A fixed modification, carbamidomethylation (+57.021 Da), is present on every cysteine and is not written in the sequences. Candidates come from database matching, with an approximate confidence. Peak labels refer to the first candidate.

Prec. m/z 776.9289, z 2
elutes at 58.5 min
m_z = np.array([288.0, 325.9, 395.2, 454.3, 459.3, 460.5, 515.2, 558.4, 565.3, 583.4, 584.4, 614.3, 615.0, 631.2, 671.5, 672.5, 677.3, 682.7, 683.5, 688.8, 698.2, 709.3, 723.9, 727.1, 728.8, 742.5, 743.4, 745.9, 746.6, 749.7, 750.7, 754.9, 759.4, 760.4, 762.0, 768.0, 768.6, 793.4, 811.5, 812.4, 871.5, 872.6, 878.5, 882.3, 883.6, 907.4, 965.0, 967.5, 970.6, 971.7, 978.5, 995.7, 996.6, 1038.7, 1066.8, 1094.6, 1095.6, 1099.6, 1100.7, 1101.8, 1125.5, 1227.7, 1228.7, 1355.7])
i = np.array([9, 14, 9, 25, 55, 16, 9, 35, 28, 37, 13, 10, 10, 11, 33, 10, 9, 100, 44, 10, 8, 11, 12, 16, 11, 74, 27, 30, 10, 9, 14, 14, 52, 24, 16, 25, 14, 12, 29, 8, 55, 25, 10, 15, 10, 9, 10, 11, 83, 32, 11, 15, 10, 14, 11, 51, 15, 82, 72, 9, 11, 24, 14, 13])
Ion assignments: 811.5 is y(7); 1038.7 is y(10); 515.2 is b(5); 671.5 is b(7); 742.5 is b(8); 871.5 is b(9); 768.0 is parent-H2O^2; 672.5 is b(7) 13C; 743.4 is b(8) 13C; 812.4 is y(7) 13C; 872.6 is b(9) 13C
Putative IDs:
1. VKDATGVAETHAVVR (moderate)

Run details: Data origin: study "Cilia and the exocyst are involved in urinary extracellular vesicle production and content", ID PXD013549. Material from Canis lupus familiaris was analysed. The study asks how the exocyst subunit Exoc5, needed for ciliogenesis, affects the number and protein content of extracellular vesicles released by kidney tubule (MDCK) cells. Vesicles from control, Exoc5 knockdown and EXOC5 overexpressing MDCK cells, each in triplicate, were analysed by shotgun proteomics. Digestion protease: trypsin. Tandem mass spectra were obtained on LTQ Orbitrap Elite. Fragments were measured at unit resolution, so match them within 0.5 m/z.